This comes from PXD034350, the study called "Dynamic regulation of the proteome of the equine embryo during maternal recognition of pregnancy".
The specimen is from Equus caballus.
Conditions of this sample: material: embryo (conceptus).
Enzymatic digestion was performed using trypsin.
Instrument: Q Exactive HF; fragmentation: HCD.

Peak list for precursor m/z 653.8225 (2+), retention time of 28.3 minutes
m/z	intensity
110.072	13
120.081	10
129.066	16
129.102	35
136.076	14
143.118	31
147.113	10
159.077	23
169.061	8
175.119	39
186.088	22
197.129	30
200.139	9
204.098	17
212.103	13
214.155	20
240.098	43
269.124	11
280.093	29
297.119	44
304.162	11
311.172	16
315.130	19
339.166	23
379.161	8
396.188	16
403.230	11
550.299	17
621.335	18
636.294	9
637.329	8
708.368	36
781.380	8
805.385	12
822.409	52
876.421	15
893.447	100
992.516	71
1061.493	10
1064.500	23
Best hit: E[+57.0215]QVANSAFVER (weak, 60%) or [+57.0215]-EQVANSAFVER (very weak, 10%)
Positional isomers that this scan does not fully resolve.
Neutral mass: 1305.630 Da
Peak labels for the first candidate: 120.081 immonium F, 159.077 a1, 175.119 y1, 186.088 internal AN, 297.119 b2-H2O, 304.162 y2, 311.172 y5++, 315.130 b2, 396.188 b3-H2O, 403.230 y3, 550.299 y4, 621.335 y5, 708.368 y6, 805.385 y7-NH3, 822.409 y7, 876.421 y8-NH3, 893.447 y8, 992.516 y9